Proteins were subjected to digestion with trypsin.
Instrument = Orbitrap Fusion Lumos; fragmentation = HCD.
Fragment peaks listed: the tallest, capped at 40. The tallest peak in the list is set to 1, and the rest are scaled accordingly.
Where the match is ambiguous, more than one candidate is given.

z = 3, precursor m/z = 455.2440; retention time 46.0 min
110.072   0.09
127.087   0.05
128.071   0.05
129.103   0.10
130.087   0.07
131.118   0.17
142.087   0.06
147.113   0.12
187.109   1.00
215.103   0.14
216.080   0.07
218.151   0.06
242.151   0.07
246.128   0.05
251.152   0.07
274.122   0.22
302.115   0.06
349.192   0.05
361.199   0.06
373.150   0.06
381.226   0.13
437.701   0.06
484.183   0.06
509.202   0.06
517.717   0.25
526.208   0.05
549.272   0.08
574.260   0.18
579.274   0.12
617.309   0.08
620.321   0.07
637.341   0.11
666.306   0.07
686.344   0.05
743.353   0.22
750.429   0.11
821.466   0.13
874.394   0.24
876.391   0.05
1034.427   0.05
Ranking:
- LQDWALQQPHK (prob. 0.99)
Modified residues: none; Elemental formula: C62H94N18O17; Precursor mass error: +4.2 ppm; Matched intensity: 24%; Bond coverage: 6 of 10; Neutral mass: 1362.710 Da
Fragment assignments: 381.226 is y3; 821.466 is y7; 147.113 is y1; 750.429 is y6; 637.341 is y5; 129.103 is y1-18; 110.072 is immonium H; 617.309 is y10-17(2+); 130.087 is y1-17; 242.151 is b2; 620.321 is y5-17; 373.150 is int DWA
Likely interfering peptide: DVLC[Carbamidomethyl]MGHAEMAK, 3+, precursor 454.54. Ions: 215.103 is b2; 218.151 is y2; 349.192 is y3; 549.272 is y5; 743.353 is y7; 874.394 is y8; 1034.427 is y9